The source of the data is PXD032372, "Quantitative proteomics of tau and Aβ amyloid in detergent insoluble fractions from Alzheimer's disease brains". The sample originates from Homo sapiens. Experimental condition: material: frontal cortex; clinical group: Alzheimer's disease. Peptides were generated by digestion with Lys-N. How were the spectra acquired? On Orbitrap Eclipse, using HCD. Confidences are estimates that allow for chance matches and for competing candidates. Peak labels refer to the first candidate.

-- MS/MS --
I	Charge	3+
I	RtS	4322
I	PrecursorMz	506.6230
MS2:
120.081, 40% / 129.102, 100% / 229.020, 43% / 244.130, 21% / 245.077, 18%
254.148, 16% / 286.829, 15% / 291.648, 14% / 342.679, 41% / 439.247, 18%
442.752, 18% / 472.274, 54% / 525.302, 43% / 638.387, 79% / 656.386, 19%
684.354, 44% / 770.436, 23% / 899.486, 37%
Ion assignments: 254.148 b5-H2O++, 342.679 y6++, 472.274 y4, 525.302 b5, 638.387 b6, 684.354 y6
Putative peptide: KAPLDIPVPDPVKE
Estimated probability: 90%
Next best: none
Elemental formula: C70H116N16O21 | Calculated mass: 1516.8501 Da | Error: -1.9 ppm | Intensity explained: 43% | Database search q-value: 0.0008 | Source protein: Proteasome activator complex subunit 1 (PSME1, Q06323) | Position in protein: 58-71 | Residues whose order the peaks leave open: K1-D5, P7-V8, P9-D10, P11-E14